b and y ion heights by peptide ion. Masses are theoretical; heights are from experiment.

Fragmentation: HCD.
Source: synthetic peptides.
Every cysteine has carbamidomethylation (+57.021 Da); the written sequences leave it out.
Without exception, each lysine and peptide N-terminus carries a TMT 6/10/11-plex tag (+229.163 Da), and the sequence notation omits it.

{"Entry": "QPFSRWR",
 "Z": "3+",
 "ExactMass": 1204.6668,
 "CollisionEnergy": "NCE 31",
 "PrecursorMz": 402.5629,
 "mz": [120.081, 175.119, 259.153, 302.669, 358.229, 361.198, 423.245, 424.730, 455.282, 516.285, 602.350, 604.331, 689.382, 848.453],
 "intensity": [6, 31, 1, 3, 100, 14, 20, 43, 3, 6, 8, 3, 4, 12],
 "annotation": ["F immonium", "y1", "y3++", "y4++", "b1", "y2", "b5++", "y6++", "b2", "b6++", "b3", "y4", "b4", "y6"]}

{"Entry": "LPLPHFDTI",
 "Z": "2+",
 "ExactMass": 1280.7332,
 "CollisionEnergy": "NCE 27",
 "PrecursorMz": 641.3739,
 "mz": [233.150, 343.254, 348.177, 394.255, 440.307, 467.789, 495.245, 525.303, 553.391, 575.827, 650.444, 729.357, 787.503, 939.493],
 "intensity": [9, 24, 1, 72, 1, 37, 5, 100, 58, 62, 6, 22, 17, 6],
 "annotation": ["y2", "b1", "y3", "b5++", "b2", "b6++", "y4", "b7++", "b3", "b8++", "b4", "y6", "b5", "y8"]}

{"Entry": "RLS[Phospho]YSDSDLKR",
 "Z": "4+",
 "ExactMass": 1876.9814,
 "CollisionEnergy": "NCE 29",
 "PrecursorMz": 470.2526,
 "mz": [175.119, 193.639, 250.181, 266.692, 323.234, 333.681, 386.271, 424.264, 481.777, 516.242, 525.293, 568.630, 606.825, 617.271],
 "intensity": [18, 4, 2, 1, 100, 4, 2, 51, 12, 13, 23, 7, 18, 14],
 "annotation": ["y1", "b1++", "b2++", "y2++", "y3++", "b3++", "b1", "y5++", "y6++", "b6++", "y7++", "b10+++", "y8++", "b8++"]}

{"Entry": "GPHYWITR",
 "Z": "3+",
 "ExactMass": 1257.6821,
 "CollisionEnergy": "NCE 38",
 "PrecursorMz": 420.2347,
 "mz": [175.119, 261.155, 276.167, 287.192, 342.687, 384.244, 389.251, 435.727, 521.303, 575.330, 684.367, 738.393, 875.452],
 "intensity": [31, 28, 16, 100, 4, 50, 41, 1, 49, 59, 4, 24, 2],
 "annotation": ["y1", "b3++", "y2", "b1", "b4++", "b2", "y3", "b5++", "b3", "y4", "b4", "y5", "y6"]}

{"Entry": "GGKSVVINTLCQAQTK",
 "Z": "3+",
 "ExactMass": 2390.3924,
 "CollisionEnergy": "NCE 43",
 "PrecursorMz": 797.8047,
 "mz": [287.192, 344.213, 351.239, 376.276, 394.755, 444.289, 477.323, 493.824, 550.366, 605.382, 607.387, 657.911, 676.419, 701.471, 714.453, 788.503, 794.468, 804.478, 858.498, 887.571, 964.508, 986.640, 1077.592, 1099.724, 1213.767, 1292.683, 1314.815],
 "intensity": [3, 2, 4, 46, 24, 84, 49, 100, 44, 26, 78, 27, 33, 9, 5, 13, 2, 10, 2, 17, 13, 17, 3, 5, 6, 2, 2],
 "annotation": ["b1", "b2", "b3++", "y1", "b4++", "b5++", "y2", "b6++", "b7++", "y3", "b8++", "b9++", "y4", "b3", "b10++", "b4", "b11++", "y5", "b12++", "b5", "y6", "b6", "y7", "b7", "b8", "y9", "b9"]}

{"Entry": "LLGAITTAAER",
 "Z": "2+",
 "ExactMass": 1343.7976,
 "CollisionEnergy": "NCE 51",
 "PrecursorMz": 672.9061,
 "mz": [175.119, 274.145, 304.162, 343.254, 375.199, 446.236, 456.338, 513.360, 547.283, 584.397, 648.331, 697.481, 798.529, 889.474, 899.576, 1002.558],
 "intensity": [78, 6, 6, 59, 7, 9, 26, 74, 5, 100, 3, 18, 5, 3, 1, 3],
 "annotation": ["y1", "y5++", "y2", "b1", "y3", "y4", "b2", "b3", "y5", "b4", "y6", "b5", "b6", "y9", "b7", "y10"]}

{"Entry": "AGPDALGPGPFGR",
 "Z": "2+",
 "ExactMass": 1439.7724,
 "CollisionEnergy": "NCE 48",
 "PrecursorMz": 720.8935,
 "mz": [175.119, 232.140, 301.207, 358.229, 379.209, 476.262, 533.283, 570.308, 630.336, 641.346, 687.357, 754.430, 800.441, 811.451, 871.478, 965.525, 986.505, 1083.558, 1140.580],
 "intensity": [28, 7, 39, 24, 2, 9, 4, 100, 13, 42, 14, 12, 5, 19, 34, 4, 2, 2, 3],
 "annotation": ["y1", "y2", "b1", "b2", "y3", "y4", "y5", "b4", "y6", "b5", "y7", "b6", "y8", "b7", "y9", "b9", "y10", "y11", "y12"]}

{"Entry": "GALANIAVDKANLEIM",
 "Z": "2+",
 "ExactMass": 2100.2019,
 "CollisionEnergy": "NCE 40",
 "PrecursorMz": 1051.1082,
 "mz": [287.192, 358.229, 471.313, 542.350, 656.393, 706.437, 741.956, 769.477, 798.977, 840.514, 855.519, 920.041, 939.582, 1047.607, 1054.609, 1162.634, 1332.740],
 "intensity": [36, 79, 68, 49, 100, 29, 6, 47, 42, 40, 13, 12, 13, 11, 27, 5, 5],
 "annotation": ["b1", "b2", "b3", "b4", "b5", "b10++", "b11++", "b6", "b12++", "b7", "b13++", "b14++", "b8", "y7", "b9", "y8", "y10"]}

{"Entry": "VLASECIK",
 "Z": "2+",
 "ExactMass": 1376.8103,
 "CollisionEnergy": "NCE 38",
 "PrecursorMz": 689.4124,
 "mz": [329.239, 376.276, 442.323, 489.360, 513.360, 600.392, 649.390, 729.434, 778.433, 865.465, 889.465, 936.502, 1002.549, 1049.586],
 "intensity": [100, 58, 51, 16, 32, 13, 24, 16, 8, 20, 15, 20, 5, 25],
 "annotation": ["b1", "y1", "b2", "y2", "b3", "b4", "y3", "b5", "y4", "y5", "b6", "y6", "b7", "y7"]}

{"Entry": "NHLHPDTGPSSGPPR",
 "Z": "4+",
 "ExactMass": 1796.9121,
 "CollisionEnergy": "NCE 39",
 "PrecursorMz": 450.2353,
 "mz": [175.119, 185.116, 213.627, 241.140, 257.143, 272.172, 297.682, 315.170, 344.213, 348.852, 349.185, 366.211, 367.859, 369.224, 414.738, 426.246, 472.251, 481.272, 513.278, 522.775, 551.286, 594.356, 600.310, 643.328, 697.363, 731.415, 943.495],
 "intensity": [39, 23, 5, 3, 2, 52, 5, 8, 23, 2, 3, 60, 3, 63, 6, 80, 41, 71, 74, 12, 100, 97, 54, 2, 3, 87, 1],
 "annotation": ["y1", "y3++", "y4++", "b2++", "y5++", "y2", "b3++", "b6+++", "b1", "b7+++", "y7++", "b4++", "b8+++", "y3", "b5++", "y4", "b6++", "b2", "y5", "b7++", "b8++", "b3", "y6", "b10++", "y7", "b4", "b6"]}